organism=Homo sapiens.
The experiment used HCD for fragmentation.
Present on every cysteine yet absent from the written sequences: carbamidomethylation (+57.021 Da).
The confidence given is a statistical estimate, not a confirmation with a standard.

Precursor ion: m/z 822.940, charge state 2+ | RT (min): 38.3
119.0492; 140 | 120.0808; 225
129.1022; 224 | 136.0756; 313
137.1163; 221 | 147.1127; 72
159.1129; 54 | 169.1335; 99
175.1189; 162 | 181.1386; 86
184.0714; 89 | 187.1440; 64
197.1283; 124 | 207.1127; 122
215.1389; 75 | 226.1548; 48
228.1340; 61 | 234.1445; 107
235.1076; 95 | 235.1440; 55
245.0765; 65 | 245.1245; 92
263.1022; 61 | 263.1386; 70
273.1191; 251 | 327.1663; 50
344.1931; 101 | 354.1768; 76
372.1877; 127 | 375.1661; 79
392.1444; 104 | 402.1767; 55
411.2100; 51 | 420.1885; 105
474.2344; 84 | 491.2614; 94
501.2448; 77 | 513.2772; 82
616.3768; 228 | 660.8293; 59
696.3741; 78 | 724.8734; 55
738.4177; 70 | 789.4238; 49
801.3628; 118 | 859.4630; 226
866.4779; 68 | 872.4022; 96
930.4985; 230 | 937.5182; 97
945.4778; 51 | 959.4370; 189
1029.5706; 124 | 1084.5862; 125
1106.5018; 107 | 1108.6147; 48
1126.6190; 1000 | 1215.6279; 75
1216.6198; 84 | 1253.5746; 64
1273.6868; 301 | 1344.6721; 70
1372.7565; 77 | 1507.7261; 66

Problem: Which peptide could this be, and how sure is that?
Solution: GSGAVFPVAGADVQTLR
Certainty: very strong
Runners-up: -

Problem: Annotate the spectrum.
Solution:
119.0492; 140 [?] | 120.0808; 225 [imm(F)]
129.1022; 224 [?] | 136.0756; 313 [?]
137.1163; 221 [?] | 147.1127; 72 [?]
159.1129; 54 [?] | 169.1335; 99 [int. PV-CO]
175.1189; 162 [y1] | 181.1386; 86 [?]
184.0714; 89 [b3-H2O] | 187.1440; 64 [int. TL-CO]
197.1283; 124 [int. PV] | 207.1127; 122 [?]
215.1389; 75 [int. TL] | 226.1548; 48 [?]
228.1340; 61 [int. VQ] | 234.1445; 107 [?]
235.1076; 95 [?] | 235.1440; 55 [?]
245.0765; 65 [?] | 245.1245; 92 [a4]
263.1022; 61 [?] | 263.1386; 70 [?]
273.1191; 251 [b4] | 327.1663; 50 [?]
344.1931; 101 [a5] | 354.1768; 76 [b5-H2O]
372.1877; 127 [b5] | 375.1661; 79 [?]
392.1444; 104 [?] | 402.1767; 55 [?]
411.2100; 51 [?] | 420.1885; 105 [?]
474.2344; 84 [?] | 491.2614; 94 [?]
501.2448; 77 [b6-H2O] | 513.2772; 82 [?]
616.3768; 228 [y5] | 660.8293; 59 [?]
696.3741; 78 [?] | 724.8734; 55 [?]
738.4177; 70 [?] | 789.4238; 49 [?]
801.3628; 118 [?] | 859.4630; 226 [y8]
866.4779; 68 [?] | 872.4022; 96 [?]
930.4985; 230 [y9] | 937.5182; 97 [?]
945.4778; 51 [?] | 959.4370; 189 [?]
1029.5706; 124 [y10] | 1084.5862; 125 [?]
1106.5018; 107 [?] | 1108.6147; 48 [y11-H2O]
1126.6190; 1000 [y11] | 1215.6279; 75 [?]
1216.6198; 84 [?] | 1253.5746; 64 [?]
1273.6868; 301 [y12] | 1344.6721; 70 [?]
1372.7565; 77 [y13] | 1507.7261; 66 [?]

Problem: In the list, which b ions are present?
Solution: b4 and b5.

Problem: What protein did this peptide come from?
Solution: Sulfhydryl oxidase 1 (QSOX1, O00391), residues 131 to 147.

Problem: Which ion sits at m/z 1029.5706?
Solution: Ion: y10. m/z: 1029.5706. Corresponds to the last 10 residues (VAGADVQTLR), charge 1+.

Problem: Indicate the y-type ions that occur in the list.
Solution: y1, y5, y8, y9, y10, y11, y12 and y13.